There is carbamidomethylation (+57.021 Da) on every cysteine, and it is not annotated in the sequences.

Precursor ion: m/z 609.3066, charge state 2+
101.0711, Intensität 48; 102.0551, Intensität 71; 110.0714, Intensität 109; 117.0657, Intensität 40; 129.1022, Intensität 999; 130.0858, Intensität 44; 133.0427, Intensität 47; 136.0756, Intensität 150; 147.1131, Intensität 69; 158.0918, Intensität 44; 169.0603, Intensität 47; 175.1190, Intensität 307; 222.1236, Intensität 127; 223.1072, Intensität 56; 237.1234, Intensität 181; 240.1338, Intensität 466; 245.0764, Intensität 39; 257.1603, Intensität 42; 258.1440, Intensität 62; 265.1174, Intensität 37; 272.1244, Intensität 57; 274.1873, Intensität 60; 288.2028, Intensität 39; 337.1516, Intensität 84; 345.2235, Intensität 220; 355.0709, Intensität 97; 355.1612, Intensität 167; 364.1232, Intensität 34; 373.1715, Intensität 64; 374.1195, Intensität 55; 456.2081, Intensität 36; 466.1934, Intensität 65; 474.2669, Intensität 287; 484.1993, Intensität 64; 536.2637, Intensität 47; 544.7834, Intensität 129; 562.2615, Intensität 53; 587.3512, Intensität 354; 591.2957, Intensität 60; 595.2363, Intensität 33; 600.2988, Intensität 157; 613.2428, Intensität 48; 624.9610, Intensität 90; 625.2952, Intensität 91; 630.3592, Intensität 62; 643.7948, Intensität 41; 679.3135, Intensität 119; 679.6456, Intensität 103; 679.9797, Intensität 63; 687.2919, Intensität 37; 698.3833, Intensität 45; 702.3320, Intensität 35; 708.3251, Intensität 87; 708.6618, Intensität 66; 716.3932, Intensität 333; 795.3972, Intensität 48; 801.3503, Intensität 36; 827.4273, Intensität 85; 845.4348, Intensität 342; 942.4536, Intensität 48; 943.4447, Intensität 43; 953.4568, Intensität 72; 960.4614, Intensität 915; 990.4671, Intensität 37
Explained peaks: 960.46: y8, 240.13: b2-H2O, 587.35: y5, 845.43: y7, 716.39: y6, 175.12: y1, 474.27: y4, 345.22: y3, 355.16: b3-H2O, 600.30: precursor-H2O^2+, 544.78: y9^2+, 827.43: y7-H2O, 102.06: a1, 373.17: b3, 484.20: b4-H2O, 258.14: b2, 274.19: y2, 374.12: int(DEE), 942.45: y8-H2O, 613.24: b5-H2O, 536.26: y9-NH3^2+, 698.38: y6-H2O, 158.09: y1-NH3, 943.44: y8-NH3, 257.16: y2-NH3, 245.08: int(DE)
Best hit: EKDEEIEAVR
ID confidence: 99%
Other candidates: none close
Modifications: none
Matched intensity: 56%
Cleavages seen: 9 of 9
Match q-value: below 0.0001
Source protein: Paramyosin (DPMN_112278, A0A9D4QQI0)
Location: 500-509
Measured neutral mass: 1216.599 Da
Residues the ladder does not order: none

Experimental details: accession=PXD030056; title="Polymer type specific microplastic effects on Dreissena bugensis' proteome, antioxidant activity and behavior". Derived from Dreissena rostriformis bugensis. Experimental condition: material: digestive gland. The digestion used trypsin. What were the spectra measured on? Q Exactive HF-X.